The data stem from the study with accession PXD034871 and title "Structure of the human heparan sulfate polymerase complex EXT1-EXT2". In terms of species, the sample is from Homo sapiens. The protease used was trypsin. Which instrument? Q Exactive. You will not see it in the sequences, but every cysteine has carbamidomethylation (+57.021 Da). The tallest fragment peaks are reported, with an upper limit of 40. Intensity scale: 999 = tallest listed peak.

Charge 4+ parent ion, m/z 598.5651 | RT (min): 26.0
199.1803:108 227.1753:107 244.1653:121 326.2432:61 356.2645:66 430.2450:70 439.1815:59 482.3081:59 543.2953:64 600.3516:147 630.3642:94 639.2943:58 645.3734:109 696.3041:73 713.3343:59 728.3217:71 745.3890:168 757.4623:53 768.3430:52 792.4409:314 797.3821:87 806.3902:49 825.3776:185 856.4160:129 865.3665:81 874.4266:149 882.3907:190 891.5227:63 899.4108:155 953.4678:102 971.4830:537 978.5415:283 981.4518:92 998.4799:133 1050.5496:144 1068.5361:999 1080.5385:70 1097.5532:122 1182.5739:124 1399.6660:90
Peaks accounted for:
- y2+, 244.17
- y3+, 430.25
- y5+, 630.36
- y6+, 745.39
- y7+, 874.43
- y8+, 971.48
- y9+, 1068.54
- y10+, 1182.57
- b2+, 227.18
- b3+, 326.24
- y7-H2O+, 856.42
- y8-H2O+, 953.47
- a2+, 199.18
- int PPED, 439.18
- int PPEDSL, 639.29
- int PEDSLW, 728.32
Sequence: LLVVWNNQNKNPPEDSLWPK
Match probability: 0.99
Runners-up: n/a
Mods: none
Molecular formula: C110H167N29O31
Monoisotopic mass: 2390.2383 Da
Matched intensity: 52%
Bonds covered: 10 of 19
Protein match: Exostosin-2 (EXT2, Q93063)
Residues: 485-504
Taxon: Homo sapiens
Residues the ladder does not order: V4-K10, S16-L17, P19-K20